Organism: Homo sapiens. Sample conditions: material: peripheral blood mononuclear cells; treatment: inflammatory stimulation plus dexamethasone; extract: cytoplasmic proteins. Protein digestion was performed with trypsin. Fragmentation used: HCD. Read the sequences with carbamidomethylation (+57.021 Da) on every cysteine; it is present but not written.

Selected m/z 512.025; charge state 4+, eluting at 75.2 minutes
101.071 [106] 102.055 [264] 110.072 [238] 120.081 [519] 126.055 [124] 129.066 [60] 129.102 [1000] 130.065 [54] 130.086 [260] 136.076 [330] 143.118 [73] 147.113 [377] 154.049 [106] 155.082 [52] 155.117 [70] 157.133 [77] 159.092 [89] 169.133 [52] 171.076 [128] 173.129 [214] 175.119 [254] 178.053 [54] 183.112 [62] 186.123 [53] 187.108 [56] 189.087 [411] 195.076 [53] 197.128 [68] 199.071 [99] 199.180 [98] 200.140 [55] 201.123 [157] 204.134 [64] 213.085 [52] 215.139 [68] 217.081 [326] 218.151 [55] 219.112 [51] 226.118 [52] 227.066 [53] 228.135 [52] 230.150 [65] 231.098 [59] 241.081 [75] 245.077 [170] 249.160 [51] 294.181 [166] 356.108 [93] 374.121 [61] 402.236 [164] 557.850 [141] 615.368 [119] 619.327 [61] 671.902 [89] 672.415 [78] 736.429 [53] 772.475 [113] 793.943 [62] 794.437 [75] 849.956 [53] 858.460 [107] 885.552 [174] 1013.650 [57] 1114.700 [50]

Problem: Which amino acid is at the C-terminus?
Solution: Lysine (K).

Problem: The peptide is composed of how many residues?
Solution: The peptide has 18 residues.

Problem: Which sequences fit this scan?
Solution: ISEEDELDTKLTRIPSAK (99%)

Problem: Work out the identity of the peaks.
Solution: 147.113 [y1]; 218.151 [y2]; 402.236 [y4]; 772.475 [y7]; 885.552 [y8]; 1013.650 [y9]; 1114.700 [y10]; 557.850 [y10 2+]; 615.368 [y11 2+]; 671.902 [y12 2+]; 736.429 [y13 2+]; 793.943 [y14 2+]; 858.460 [y15 2+]; 201.123 [b2]; 129.102 [y1-H2O]; 130.086 [y1-NH3]; 200.140 [y2-H2O]; 249.160 [y5-H2O 2+]; 849.956 [y15-NH3 2+]; 183.112 [b2-H2O]; 173.129 [a2]; 356.108 [int(EED-H2O)]; 374.121 [int(EED)]; 102.055 [imm E]

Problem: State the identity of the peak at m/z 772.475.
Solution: For m/z 772.475, the assignment is y7: the last 7 residues (TRIPSAK), charge 1+.